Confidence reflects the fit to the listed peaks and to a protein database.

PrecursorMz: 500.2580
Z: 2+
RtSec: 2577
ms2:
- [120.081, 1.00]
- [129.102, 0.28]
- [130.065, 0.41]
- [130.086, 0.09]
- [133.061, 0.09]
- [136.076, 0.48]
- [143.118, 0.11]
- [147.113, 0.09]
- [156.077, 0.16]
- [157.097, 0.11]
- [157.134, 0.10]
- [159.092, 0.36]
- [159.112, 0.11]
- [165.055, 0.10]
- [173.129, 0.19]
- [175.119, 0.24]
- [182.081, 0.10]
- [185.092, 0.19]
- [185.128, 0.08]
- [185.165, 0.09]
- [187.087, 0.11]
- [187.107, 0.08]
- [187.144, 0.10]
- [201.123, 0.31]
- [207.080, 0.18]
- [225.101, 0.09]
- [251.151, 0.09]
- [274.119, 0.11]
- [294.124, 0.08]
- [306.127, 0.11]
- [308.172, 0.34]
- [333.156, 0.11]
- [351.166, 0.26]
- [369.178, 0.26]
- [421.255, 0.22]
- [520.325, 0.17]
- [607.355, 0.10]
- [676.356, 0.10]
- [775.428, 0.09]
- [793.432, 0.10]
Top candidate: LGHLVSWMG [0.99]
Modifications: none; Elemental formula: C46H70N12O11S; Theoretical neutral mass: 998.5008 Da; Mass error: +0.7 ppm; Backbone bonds with an ion: 5 of 8; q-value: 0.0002; Protein: Electron transfer flavoprotein-ubiquinone oxidoreductase, mitochondrial (Etfdh, Q921G7); Species: Mus musculus; Precursor neutral mass: 998.501 Da
Labelled peaks: 143.118 (a_2) | 159.092 (immonium W) | 207.080 (y_2) | 308.172 (b_3) | 421.255 (b_4) | 520.325 (b_5) | 607.355 (b_6) | 775.428 (b_7-H2O) | 793.432 (b_7)

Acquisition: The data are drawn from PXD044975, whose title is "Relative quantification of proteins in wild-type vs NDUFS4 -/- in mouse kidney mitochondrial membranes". The sample was taken from Mus musculus. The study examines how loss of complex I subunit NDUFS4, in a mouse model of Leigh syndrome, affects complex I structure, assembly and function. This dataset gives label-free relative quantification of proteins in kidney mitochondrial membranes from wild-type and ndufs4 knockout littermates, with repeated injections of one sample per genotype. Sample conditions: material: kidney mitochondrial membranes; genotype: wild type; health: healthy; time: age 4-5 weeks. The sample was digested using trypsin. The peptide ions were fragmented by HCD; the mass spectrometer was Q Exactive HF.